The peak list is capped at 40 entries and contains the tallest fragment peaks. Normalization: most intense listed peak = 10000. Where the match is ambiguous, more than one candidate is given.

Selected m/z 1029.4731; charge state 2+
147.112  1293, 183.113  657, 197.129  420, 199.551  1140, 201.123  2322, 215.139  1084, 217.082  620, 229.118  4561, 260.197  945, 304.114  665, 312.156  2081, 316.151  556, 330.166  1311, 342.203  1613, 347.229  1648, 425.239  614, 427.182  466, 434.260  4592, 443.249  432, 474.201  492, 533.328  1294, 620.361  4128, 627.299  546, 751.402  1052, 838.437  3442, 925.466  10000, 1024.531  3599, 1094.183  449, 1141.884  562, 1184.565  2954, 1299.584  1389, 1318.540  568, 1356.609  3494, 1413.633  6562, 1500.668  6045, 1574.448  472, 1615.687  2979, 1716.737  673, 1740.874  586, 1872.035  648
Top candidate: LDLTDSGGDC(cam)VSSMSVSSIK [99%]
Formula: C82H140N22O35S2
Calculated monoisotopic mass: 2056.9293 Da
Intensity explained: 92%
Cleavages seen: 18 of 19
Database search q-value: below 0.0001
Stretches of unproven order: L1-D2
Matched peaks: 147.112 -> y(1); 260.197 -> y(2); 347.229 -> y(3); 434.260 -> y(4); 533.328 -> y(5); 620.361 -> y(6); 751.402 -> y(7); 838.437 -> y(8); 925.466 -> y(9); 1024.531 -> y(10); 1184.565 -> y(11); 1299.584 -> y(12); 1356.609 -> y(13); 1413.633 -> y(14); 1500.668 -> y(15); 1615.687 -> y(16); 1716.737 -> y(17); 229.118 -> b(2); 342.203 -> b(3); 443.249 -> b(4); 425.239 -> b(4)-18; 627.299 -> b(6)-18; 201.123 -> a(2); 197.129 -> internal-LT-18; 215.139 -> internal-LT; 217.082 -> internal-TD; 304.114 -> internal-TDS; 312.156 -> internal-DLT-18; 330.166 -> internal-DLT

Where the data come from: The analysed material came from Schistosoma mansoni. Sample details: material: esophageal fragment; time: adult, 45 days after mouse infection. The digestion used trypsin.